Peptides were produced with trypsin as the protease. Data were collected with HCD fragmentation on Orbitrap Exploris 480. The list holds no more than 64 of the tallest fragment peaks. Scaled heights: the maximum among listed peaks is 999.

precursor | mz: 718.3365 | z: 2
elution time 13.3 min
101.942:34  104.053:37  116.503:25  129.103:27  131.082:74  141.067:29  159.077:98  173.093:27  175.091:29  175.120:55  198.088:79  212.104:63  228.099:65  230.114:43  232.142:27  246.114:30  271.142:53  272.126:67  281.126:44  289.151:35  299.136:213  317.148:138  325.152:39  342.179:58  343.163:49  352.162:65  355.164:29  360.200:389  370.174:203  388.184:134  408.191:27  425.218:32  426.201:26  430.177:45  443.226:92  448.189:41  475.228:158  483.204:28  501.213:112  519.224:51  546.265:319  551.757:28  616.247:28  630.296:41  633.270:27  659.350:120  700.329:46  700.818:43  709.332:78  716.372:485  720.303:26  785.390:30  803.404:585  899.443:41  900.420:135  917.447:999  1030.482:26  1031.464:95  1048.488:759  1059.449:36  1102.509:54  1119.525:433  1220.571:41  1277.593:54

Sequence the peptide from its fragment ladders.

The 2+ precursor at m/z 718.3365 corresponds to a neutral mass of 1434.658 Da.

Take water plus a proton (19.018) as the start and read the y series from the C-terminus:
y1 175.120: +156.102 = R
y 360.200: +185.080 = a mass that would fit A + N, or G + Q
y 475.228: +115.028 = D
y 546.265: +71.037 = A
y 659.350: +113.085 = L/I
y 716.372: +57.022 = G
y 803.404: +87.032 = S
y 917.447: +114.043 = N
y 1048.488: +131.041 = M
y 1119.525: +71.037 = A
y 1220.571: +101.046 = T
y 1277.593: +57.022 = G
Last y ion to whole peptide (MH+): 158.07 = a mass that would fit A + S, or G + T

b ions in order from the N-terminus, measured from a proton (1.007):
b2 159.077: +158.070 = a mass that would fit A + S, or G + T
b4 317.148: +158.071 = a mass that would fit A + S, or G + T
b5 388.184: +71.036 = A
b6 519.224: +131.040 = M
b7 633.270: +114.046 = N
b8 720.303: +87.033 = S

Partial sequence: (158.070 Da)GTAMNSGLAD(185.080 Da)R. L stands for leucine or isoleucine, which have the same mass.

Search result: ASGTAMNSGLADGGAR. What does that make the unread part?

Gap 158.070 -> AS (158.069)
Gap 185.080 -> GGA (185.080)
Calculated mass 1434.652 Da; observed 1434.658 Da.

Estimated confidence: almost certain
Ions assigned: y10 = 917.45, y11 = 1048.49, y9 = 803.40, y8 = 716.37, y12 = 1119.53, y4 = 360.20, y6 = 546.27, b4-H2O = 299.14, b5-H2O = 370.17, y5 = 475.23, b4 = 317.15, y10-NH3 = 900.42, b5 = 388.18, y7 = 659.35, b6-H2O = 501.21, b2 = 159.08, y11-NH3 = 1031.46, b3-H2O = 198.09, precursor-H2O++ = 709.33, a2 = 131.08, int GTA-H2O = 212.10, y1 = 175.12, y12-NH3 = 1102.51, y14 = 1277.59, b6 = 519.22, int GTA = 230.11, y13 = 1220.57, y14-H2O++ = 630.30, y10-H2O = 899.44, M immonium = 104.05, b12-NH3 = 1059.45, a4 = 289.15, y9-H2O = 785.39, b2-H2O = 141.07, y12-NH3++ = 551.76, b7-NH3 = 616.25, b7 = 633.27, int TA = 173.09, y11-H2O = 1030.48, b8 = 720.30